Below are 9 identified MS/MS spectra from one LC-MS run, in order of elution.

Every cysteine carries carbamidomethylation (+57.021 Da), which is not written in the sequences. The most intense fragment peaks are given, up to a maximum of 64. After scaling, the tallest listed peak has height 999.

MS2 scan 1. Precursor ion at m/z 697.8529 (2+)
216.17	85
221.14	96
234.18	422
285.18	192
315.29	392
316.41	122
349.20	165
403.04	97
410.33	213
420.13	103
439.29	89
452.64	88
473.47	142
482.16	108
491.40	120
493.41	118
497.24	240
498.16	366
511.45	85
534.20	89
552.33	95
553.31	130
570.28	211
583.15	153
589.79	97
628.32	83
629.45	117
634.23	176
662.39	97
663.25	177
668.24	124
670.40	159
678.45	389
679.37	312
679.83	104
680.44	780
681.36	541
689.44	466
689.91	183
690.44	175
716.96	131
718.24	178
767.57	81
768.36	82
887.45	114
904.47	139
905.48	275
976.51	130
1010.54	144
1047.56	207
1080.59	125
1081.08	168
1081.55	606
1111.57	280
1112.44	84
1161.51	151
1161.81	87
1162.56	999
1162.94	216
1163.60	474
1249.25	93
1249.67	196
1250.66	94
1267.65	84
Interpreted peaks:
216.17 y2-H2O
234.18 y2
285.18 b3
349.20 y3
420.13 y4
439.29 b5
491.40 y5
493.41 b6-NH3
678.45 b8
887.45 b10-NH3
904.47 b10
1161.51 b13
1249.67 y13-NH3
1250.66 y13-NH3+i
Match: GARPGAPAPEAADSK 0.99
Modifications: none
Elemental formula: C58H95N19O21
Backbone bonds with an ion: 7 of 14
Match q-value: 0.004
Protein: Translocation protein SEC62 (AB1Y20_014822, A0AB34JYK9)
Organism: Prymnesium parvum
Residues the ladder does not order: G1-R3, P4-G5, A6-A8, P9-E10, S14-K15

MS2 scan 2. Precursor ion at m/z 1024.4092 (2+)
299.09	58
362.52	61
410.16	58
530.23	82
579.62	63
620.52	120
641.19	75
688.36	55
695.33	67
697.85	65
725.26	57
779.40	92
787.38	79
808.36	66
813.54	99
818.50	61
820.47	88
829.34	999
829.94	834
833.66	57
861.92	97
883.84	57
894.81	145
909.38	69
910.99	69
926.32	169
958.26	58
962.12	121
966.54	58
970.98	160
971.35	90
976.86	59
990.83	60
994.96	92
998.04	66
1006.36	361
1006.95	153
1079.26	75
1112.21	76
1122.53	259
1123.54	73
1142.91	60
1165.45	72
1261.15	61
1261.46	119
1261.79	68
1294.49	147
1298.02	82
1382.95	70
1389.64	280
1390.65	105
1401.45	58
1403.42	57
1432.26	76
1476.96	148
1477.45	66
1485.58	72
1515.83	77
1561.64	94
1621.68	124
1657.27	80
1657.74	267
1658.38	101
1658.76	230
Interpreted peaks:
530.23 y4
641.19 y5-H2O
820.47 y14-H2O^2
829.34 y14^2
894.81 y15^2
1261.46 y10 or b12
1389.64 b13
1390.65 b13+i
1657.74 y14
Match: AGMMPPSDSEEEQEEEPR 0.90
Modifications: none
Elemental formula: C81H126N22O36S2
Backbone bonds with an ion: 4 of 17
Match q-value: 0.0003
Protein: Uncharacterized protein (AB1Y20_009914, A0AB34K277)
Organism: Prymnesium parvum
Residues the ladder does not order: A1-M3, P5-Q13, E15-R18

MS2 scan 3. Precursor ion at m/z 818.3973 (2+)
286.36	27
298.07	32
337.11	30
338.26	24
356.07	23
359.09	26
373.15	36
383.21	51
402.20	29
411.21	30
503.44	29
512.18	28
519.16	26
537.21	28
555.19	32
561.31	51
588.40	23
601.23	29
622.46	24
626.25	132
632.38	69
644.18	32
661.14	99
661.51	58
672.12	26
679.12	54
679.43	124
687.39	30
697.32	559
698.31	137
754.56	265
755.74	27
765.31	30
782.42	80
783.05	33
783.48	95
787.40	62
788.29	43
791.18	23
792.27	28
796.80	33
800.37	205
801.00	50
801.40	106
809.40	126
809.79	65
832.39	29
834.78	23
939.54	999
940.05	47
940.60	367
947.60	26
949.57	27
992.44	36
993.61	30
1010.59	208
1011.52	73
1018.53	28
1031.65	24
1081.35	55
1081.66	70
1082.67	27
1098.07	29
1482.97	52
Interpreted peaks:
537.21 b6-H2O
555.19 b6
561.31 y5
626.25 b7
679.43 b8-H2O
697.32 b8
698.31 b8+i
809.40 precursor-H2O^2
939.54 y9
1010.59 y10
1011.52 y10+i
1081.66 y11
1082.67 y11+i
Match: GPPSSEAAPPALAEADR 0.90
Modifications: none
Elemental formula: C69H110N20O26
Backbone bonds with an ion: 4 of 16
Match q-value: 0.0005
Protein: Uncharacterized protein (AB1Y20_022196, A0AB34JHP2)
Organism: Prymnesium parvum
Residues the ladder does not order: G1-E6, P9-L12, A13-R17

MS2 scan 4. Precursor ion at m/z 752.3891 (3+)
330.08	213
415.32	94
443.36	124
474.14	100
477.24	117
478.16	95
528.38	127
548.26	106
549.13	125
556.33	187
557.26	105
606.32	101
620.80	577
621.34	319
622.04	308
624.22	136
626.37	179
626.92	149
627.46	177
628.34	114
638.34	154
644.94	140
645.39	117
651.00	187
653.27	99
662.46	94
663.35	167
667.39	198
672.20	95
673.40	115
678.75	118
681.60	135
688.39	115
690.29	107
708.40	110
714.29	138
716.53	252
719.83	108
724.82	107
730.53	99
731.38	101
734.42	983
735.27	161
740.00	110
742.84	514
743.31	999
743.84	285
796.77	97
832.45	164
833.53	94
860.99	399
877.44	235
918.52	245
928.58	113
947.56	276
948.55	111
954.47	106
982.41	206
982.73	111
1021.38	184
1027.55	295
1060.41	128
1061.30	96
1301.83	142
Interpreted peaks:
626.92 y12^2
645.39 y6-H2O or b7-H2O
663.35 y6 or b7
734.42 a8
743.31 y7-NH3
832.45 y17^2
860.99 y18^2
918.52 y19^2
982.41 y20^2
1027.55 y10
Match: YGAQDGAVGALPKPVAPSAEQTK 0.90
Modifications: none
Elemental formula: C99H159N27O33
Backbone bonds with an ion: 6 of 22
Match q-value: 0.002
Protein: Uncharacterized protein (AB1Y20_019061, A0AB34JT36)
Organism: Prymnesium parvum
Residues the ladder does not order: Y1-A3, A7-L11, P12-K13, P14-K23

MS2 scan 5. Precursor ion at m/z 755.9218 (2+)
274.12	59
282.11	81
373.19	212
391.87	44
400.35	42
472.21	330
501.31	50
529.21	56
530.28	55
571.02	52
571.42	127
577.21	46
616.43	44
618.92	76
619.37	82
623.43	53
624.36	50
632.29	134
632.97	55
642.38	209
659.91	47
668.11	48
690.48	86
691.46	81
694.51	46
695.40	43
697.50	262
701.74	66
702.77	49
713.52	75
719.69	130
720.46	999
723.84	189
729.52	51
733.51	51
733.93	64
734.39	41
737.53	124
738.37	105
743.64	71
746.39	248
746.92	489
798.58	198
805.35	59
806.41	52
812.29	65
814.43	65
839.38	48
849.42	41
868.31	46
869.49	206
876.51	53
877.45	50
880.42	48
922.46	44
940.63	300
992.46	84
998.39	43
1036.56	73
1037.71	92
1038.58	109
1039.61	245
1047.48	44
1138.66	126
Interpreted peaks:
274.12 b2
373.19 b3
400.35 y3
472.21 b4
501.31 y4
571.42 b5
619.37 y12^2
642.38 b6
690.48 y13-H2O^2
697.50 y6
713.52 b7
746.92 precursor-H2O^2
798.58 y7
814.43 b8
869.49 y8
940.63 y9
992.46 b10-H2O
1039.61 y10
1138.66 y11
Match: [Acetyl]-ACVVVAATPVTKPR 0.99
Modifications: acetylation on the N-terminus
Elemental formula: C66H115N19O19S
Backbone bonds with an ion: 9 of 13
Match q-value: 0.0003
Protein: Uncharacterized protein (AB1Y20_009667, A0AB34K5Q2)
Organism: Prymnesium parvum
Residues the ladder does not order: A1-C2, P9-V10, K12-R14

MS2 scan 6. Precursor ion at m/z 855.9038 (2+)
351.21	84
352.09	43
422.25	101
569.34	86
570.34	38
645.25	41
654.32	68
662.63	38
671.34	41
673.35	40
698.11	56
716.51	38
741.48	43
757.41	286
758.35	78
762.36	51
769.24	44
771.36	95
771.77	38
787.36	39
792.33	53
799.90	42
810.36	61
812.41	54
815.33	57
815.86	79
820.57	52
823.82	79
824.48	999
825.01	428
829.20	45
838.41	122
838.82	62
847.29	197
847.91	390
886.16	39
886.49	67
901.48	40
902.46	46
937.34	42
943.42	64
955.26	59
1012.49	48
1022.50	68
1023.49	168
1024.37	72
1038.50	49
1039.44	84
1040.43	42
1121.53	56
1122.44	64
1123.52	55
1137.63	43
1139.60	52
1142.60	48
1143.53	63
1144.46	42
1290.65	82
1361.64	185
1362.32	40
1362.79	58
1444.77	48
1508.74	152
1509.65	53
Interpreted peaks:
351.21 y3
422.25 y4
569.34 y5
570.34 y5+i
673.35 b7
716.51 y6
787.36 y7
792.33 b8-H2O
810.36 b8
901.48 y8
1038.50 y9
1137.63 y10
1142.60 b11
Match: LGMSGQVHNAM[Oxidation]FAFGK 0.90
Modifications: oxidation on M11
Elemental formula: C75H115N21O21S2
Backbone bonds with an ion: 8 of 15
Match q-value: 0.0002
Protein: GS catalytic domain-containing protein (AB1Y20_014018, A0AB34II45)
Organism: Prymnesium parvum
Residues the ladder does not order: L1-Q6, F14-K16

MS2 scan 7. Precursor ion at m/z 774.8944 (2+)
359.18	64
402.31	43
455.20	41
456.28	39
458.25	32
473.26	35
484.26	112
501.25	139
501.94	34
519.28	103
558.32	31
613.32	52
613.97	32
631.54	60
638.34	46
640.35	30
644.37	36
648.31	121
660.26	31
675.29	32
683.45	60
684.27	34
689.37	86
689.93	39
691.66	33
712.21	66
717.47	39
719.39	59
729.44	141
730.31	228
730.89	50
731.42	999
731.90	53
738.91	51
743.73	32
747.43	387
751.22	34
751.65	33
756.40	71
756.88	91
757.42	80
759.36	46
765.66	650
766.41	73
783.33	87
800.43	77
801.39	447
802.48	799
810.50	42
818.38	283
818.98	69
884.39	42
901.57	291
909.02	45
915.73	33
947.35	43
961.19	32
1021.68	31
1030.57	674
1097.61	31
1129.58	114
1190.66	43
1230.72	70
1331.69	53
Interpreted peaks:
501.25 b5-H2O
519.28 b5
648.31 b6
689.37 y13^2
719.39 a7
729.44 b7-H2O
730.31 b7-NH3
731.42 y7
747.43 b7
765.66 precursor-H2O^2
800.43 b8-H2O
801.39 b8-NH3
802.48 y8
818.38 b8
901.57 y9
1030.57 y10
1129.58 y11
1230.72 y12
1331.69 b13
Match: GNFTVEVAPSDTIAK 0.99
Modifications: none
Elemental formula: C68H109N17O24
Backbone bonds with an ion: 8 of 14
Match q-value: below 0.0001
Protein: UV excision repair protein RAD23 (AB1Y20_016028, A0AB34JYU5)
Organism: Prymnesium parvum
Residues the ladder does not order: G1-N2, P9-I13, A14-K15

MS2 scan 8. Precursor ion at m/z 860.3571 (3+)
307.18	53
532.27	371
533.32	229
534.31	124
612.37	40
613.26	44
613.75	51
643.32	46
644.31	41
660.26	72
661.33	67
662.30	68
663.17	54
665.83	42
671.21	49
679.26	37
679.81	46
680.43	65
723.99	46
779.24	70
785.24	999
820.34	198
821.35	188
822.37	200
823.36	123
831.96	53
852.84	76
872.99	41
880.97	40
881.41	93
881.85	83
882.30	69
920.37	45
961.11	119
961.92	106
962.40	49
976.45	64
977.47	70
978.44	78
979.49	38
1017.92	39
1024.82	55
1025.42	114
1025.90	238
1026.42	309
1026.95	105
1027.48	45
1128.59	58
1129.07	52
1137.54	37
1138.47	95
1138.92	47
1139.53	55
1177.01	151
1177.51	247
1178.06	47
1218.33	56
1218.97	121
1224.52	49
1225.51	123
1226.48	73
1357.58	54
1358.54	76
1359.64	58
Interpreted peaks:
307.18 y2
532.27 y4
612.37 y10^2
643.32 y5-NH3
660.26 y5
662.30 b6
820.34 y6
976.45 y8
1025.42 y17^2
1026.42 b9
Match: DNPGFMNLHCAVSCGVCQPQCK 0.90
Modifications: only the fixed ones
Elemental formula: C104H163N33O34S5
Backbone bonds with an ion: 9 of 21
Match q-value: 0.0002
Protein: ShKT domain-containing protein (AB1Y20_010548, A0AB34IRD8)
Organism: Prymnesium parvum
Residues the ladder does not order: D1-F5, N7-H9, C10-V12, S13-C14, G15-V16, P19-Q20, C21-K22

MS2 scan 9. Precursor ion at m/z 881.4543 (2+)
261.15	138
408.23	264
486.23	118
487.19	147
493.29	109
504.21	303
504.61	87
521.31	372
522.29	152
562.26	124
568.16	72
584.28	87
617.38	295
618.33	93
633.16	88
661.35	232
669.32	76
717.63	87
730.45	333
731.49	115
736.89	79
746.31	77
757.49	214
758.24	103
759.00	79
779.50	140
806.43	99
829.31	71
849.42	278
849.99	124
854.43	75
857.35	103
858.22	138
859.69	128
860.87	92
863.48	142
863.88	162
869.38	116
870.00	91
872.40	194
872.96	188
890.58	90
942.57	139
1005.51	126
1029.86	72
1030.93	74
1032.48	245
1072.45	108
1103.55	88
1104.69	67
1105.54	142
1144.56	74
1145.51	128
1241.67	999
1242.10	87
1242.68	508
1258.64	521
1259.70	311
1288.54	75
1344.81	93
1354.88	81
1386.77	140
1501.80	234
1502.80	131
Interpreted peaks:
261.15 b2 or y2
408.23 b3
486.23 y4-H2O
487.19 y4-NH3
493.29 a4
504.21 y4
521.31 b4
522.29 b4+i
617.38 y5
618.33 b5
730.45 y6
731.49 y6+i
872.40 precursor-H2O^2
942.57 y8
1032.48 b9
1144.56 y10
1145.51 b10
1241.67 y11
1258.64 b11
1259.70 b11+i
1354.88 y12
1386.77 b12
1501.80 y13 or b13
Match: LM[Oxidation]M[Oxidation]LPSDIVLIQDNK 0.99
Modifications: oxidation on M2 and oxidation on M3
Elemental formula: C76H132N18O25S2
Backbone bonds with an ion: 8 of 14
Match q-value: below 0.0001
Protein: Cytochrome c peroxidase, mitochondrial (AB1Y20_011687, A0AB34IJ87)
Organism: Prymnesium parvum
Residues the ladder does not order: L1-M3, S6-D7, I8-V9, D13-K15

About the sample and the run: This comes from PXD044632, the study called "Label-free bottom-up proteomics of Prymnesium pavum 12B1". Biological source: Prymnesium parvum. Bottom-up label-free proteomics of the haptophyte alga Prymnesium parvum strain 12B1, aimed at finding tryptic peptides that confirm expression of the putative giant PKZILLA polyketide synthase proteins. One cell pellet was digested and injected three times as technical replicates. Recorded for this sample: strain: 12B1; material: lyophilized cell pellet; extract: tryptic peptides (urea/SDS lysate). Digest: trypsin. Setup: Orbitrap Fusion, CID. The fragment scans are low resolution (about ±0.5 m/z).